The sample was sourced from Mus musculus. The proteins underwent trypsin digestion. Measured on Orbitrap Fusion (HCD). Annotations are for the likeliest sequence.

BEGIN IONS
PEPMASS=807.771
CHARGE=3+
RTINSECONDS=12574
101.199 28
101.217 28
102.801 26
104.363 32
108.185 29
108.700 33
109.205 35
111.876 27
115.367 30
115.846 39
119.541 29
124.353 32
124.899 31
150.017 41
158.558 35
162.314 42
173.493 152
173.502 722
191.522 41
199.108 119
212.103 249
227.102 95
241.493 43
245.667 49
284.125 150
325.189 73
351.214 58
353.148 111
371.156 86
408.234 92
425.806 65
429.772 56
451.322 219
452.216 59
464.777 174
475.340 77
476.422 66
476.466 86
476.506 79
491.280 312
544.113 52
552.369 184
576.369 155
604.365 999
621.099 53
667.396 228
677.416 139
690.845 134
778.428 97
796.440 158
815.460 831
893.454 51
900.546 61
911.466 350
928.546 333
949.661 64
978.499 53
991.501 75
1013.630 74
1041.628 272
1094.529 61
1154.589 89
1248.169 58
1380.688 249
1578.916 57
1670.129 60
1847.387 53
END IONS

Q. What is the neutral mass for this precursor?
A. M = (m/z − 1.00728) × 3 = 2420.291 Da.

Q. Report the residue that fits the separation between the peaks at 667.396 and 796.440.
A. The two peaks differ by 129.044; this matches glutamate (E), residue mass 129.043.

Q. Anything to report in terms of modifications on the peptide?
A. Yes, list a TMTpro tag on the N-terminus and a TMTpro tag on K17.

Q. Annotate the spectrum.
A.
  451.322 y1+ +K[TMTpro]
  552.369 y2+ +T
  667.396 y3+ +D
  796.440 y4+ +E
  911.466 y5+ +D
  1154.589 y8+ +GSV
  1380.688 y10+ +PE
  690.845 y10++
  491.280 b2+ +[TMTpro]-GE
  604.365 b3+ +I
  815.460 b5+ +PN
  928.546 b6+ +L
  1041.628 b7+ +L
  778.428 y4-H2O+
  893.454 y5-H2O+
  576.369 a3+
  900.546 a6+
  1013.630 a7+
  199.108 PE-CO internal
  212.103 PN internal
  227.102 PE internal
  284.125 PEG internal
  325.189 IPN internal
  371.156 PEGS internal

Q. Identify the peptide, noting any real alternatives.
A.
- [TMTpro]-GEIPNLLPEGSVDEDTK[TMTpro] (0.99)

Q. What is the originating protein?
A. Plasminogen activator inhibitor 2, macrophage (Serpinb2, P12388), residues 179 to 195.